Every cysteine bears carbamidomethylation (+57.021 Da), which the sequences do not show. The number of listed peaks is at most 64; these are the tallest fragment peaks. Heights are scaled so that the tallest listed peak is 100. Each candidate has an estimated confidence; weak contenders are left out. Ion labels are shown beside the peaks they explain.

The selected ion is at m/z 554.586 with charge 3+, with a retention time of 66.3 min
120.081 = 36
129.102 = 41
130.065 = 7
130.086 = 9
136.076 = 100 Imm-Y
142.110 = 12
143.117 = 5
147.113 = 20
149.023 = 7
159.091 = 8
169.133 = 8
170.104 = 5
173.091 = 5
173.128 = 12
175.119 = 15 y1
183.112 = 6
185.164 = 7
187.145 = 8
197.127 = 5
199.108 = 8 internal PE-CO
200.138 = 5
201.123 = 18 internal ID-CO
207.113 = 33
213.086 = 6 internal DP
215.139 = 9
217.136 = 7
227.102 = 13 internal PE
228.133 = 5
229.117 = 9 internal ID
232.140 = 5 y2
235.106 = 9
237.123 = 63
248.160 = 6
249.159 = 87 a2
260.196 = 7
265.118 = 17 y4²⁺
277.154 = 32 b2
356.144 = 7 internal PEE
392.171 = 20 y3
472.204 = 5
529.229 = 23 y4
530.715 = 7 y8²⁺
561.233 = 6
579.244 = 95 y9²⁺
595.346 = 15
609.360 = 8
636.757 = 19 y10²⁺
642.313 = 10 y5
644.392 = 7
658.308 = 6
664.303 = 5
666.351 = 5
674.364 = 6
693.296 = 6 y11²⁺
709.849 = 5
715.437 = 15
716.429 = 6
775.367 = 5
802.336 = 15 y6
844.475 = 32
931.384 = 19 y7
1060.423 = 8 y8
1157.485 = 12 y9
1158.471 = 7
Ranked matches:
* LYIDPEECIHCGR | 99%
Modifications: only the fixed ones
Molecular formula: C70H108N20O23S2
Matched intensity: 53%
Bond coverage: 11 of 12
Neutral mass: 1660.736 Da
Residues the ladder does not order: L1-Y2

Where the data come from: For digestion, trypsin was used.